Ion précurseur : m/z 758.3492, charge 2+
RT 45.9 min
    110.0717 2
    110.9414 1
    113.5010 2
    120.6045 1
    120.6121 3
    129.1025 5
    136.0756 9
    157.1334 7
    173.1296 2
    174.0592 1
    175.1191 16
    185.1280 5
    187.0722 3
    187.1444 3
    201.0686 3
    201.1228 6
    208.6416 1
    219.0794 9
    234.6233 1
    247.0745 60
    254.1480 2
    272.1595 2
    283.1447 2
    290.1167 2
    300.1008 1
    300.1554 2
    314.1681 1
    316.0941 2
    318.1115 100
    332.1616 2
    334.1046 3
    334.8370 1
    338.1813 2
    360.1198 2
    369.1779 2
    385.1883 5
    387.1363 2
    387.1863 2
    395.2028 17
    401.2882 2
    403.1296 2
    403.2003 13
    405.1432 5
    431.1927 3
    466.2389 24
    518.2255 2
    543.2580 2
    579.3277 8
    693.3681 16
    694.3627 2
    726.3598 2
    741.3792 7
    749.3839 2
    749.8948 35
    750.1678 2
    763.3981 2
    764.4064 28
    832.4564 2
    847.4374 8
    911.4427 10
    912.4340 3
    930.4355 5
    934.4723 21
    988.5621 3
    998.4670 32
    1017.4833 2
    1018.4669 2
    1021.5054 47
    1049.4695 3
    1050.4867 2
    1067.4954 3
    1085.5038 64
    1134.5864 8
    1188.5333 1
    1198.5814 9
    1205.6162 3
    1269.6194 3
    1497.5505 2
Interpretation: MDALSSM(+15.99)ANIAGYR
Probability correct: 99%
Modifications: oxidation on M7
Elemental formula: C62H102N18O22S2
Monoisotopic mass: 1514.6857 Da
Error: -1.3 ppm
Explained intensity: 81%
Bonds covered: 12 of 13
From protein: NAD(P) transhydrogenase subunit alpha (Pden_4048, A1B9C0)
Position in protein: 129-142
Organism: Paracoccus denitrificans
Precursor neutral mass: 1514.684 Da
Explained peaks: {"y1 +R": 175.1191, "y2 +Y": 338.1813, "y3 +G": 395.2028, "y4 +A": 466.2389, "y5 +I": 579.3277, "y6 +N": 693.3681, "y7 +A": 764.4064, "y8 +M(+15.99)": 911.4427, "y9 +S": 998.4670, "y10 +S": 1085.5038, "y10^2": 543.2580, "y11 +L": 1198.5814, "y12 +A": 1269.6194, "b2 +MD": 247.0745, "b3 +A": 318.1115, "b4 +L": 431.1927, "b5 +S": 518.2255, "y8-CH4SO": 847.4374, "y9-CH4SO": 934.4723, "y10-CH4SO": 1021.5054, "y10-H2O": 1067.4954, "y11-CH4SO": 1134.5864, "b3-H2O": 300.1008, "a2": 219.0794, "a3": 290.1167, "a4": 403.2003, "AL-CO internal": 157.1334, "LS-CO internal": 173.1296, "AL internal": 185.1280, "DA internal": 187.0722, "LS internal": 201.1228, "ALS-H2O internal": 254.1480, "ALS internal": 272.1595, "DAL internal": 300.1554, "DALS internal": 387.1863, "immonium Y": 136.0756}

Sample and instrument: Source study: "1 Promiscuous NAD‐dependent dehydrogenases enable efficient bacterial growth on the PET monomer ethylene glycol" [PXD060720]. Source organism: Paracoccus denitrificans SD1. Proteins were proteolysed with trypsin. Instrument and fragmentation method: Orbitrap Exploris 480, HCD.